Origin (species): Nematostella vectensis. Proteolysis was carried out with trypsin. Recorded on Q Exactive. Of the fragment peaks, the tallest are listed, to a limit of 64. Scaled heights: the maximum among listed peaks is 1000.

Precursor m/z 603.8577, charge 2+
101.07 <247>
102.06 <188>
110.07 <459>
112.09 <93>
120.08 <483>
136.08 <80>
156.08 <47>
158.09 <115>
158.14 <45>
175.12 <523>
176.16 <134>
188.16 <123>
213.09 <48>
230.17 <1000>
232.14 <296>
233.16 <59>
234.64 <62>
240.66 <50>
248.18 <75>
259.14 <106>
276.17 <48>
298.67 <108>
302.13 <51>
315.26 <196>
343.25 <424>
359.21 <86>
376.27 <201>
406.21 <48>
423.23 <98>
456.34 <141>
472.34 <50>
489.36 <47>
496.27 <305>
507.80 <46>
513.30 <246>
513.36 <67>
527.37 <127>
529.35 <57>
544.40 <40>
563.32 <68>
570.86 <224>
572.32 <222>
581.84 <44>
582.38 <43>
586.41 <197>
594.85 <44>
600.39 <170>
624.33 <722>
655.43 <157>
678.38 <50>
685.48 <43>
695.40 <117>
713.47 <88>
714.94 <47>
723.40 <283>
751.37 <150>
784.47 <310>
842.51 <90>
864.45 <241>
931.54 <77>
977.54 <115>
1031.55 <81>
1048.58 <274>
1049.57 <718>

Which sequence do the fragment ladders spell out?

Precursor at m/z 603.8577 and 2+, hence neutral mass 1205.701 Da.

y ladder as read from the C-terminus, with water plus a proton (19.018) as the base:
y1 175.12: +156.10 = R
y2 276.17: +101.05 = T
y3 423.23: +147.06 = F
y(n) 751.37: +328.14 = an unresolved gap
y(n) 864.45: +113.08 = L/I
Mass difference, last y ion to MH+: 342.26 = L/I with the terminal +229.16

b ladder from the N-terminus, baseline proton = 1.007:
b1 343.25: +342.24 = L/I with the terminal +229.16
b2 456.34: +113.09 = L/I
b3 527.37: +71.03 = A
b4 655.43: +128.06 = Q
b5 784.47: +129.04 = E
b6 931.54: +147.07 = F
Going from the last b ion to the whole peptide (MH+ minus water): 257.16 = a gap consistent with R + T

The peptide that matches is (tmt)-LIAQEFTR, with a calculated mass of 1205.697 Da. The mass differences alone cannot distinguish L from I.

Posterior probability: 99%
Peak identities:
| m/z | ion |
|---|---|
| 175.12 | y1 |
| 276.17 | y2 |
| 423.23 | y3 |
| 751.37 | y6 |
| 864.45 | y7 |
| 343.25 | b1 |
| 456.34 | b2 |
| 527.37 | b3 |
| 655.43 | b4 |
| 784.47 | b5 |
| 931.54 | b6 |
| 158.09 | y1-NH3 |
| 259.14 | y2-NH3 |
| 406.21 | y3-NH3 |
| 315.26 | a1 |
| 594.85 | precursor-H2O++ |
| 101.07 | immonium Q |
| 102.06 | immonium E |
| 112.09 | immonium R-NH3 |
| 120.08 | immonium F |
| 230.17 | cleaved tag |